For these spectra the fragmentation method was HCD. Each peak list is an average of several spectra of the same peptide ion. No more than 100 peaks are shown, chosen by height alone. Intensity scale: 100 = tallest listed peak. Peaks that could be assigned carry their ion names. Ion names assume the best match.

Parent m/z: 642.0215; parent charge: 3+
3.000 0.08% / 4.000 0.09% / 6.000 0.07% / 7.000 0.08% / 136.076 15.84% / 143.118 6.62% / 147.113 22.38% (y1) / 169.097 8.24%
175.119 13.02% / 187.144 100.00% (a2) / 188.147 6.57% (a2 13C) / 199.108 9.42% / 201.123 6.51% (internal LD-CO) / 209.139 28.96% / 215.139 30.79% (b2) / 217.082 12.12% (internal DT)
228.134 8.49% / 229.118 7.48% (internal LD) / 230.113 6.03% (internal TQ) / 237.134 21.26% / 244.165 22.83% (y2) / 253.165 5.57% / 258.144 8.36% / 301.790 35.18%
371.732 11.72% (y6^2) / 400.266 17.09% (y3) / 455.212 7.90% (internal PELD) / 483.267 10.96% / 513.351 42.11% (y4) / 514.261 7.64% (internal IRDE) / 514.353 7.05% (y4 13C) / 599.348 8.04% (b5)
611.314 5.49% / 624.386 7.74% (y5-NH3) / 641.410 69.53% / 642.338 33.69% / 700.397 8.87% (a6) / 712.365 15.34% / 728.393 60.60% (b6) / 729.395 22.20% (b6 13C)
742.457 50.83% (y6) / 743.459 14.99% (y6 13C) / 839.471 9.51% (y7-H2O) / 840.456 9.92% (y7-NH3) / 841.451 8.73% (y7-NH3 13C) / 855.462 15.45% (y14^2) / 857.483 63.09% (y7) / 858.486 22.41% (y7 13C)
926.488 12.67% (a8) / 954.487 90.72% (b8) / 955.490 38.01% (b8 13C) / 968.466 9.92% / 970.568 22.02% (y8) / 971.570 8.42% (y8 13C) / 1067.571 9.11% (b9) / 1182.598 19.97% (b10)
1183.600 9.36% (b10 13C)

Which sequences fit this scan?
  TIIRDEPELDTQLRPK, very high, 99%

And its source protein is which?
Putative inorganic phosphate export protein YjbB (yjbB, P0AF43), residues 303 to 318.

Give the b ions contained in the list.
b2, b5, b6, b8, b9 and b10.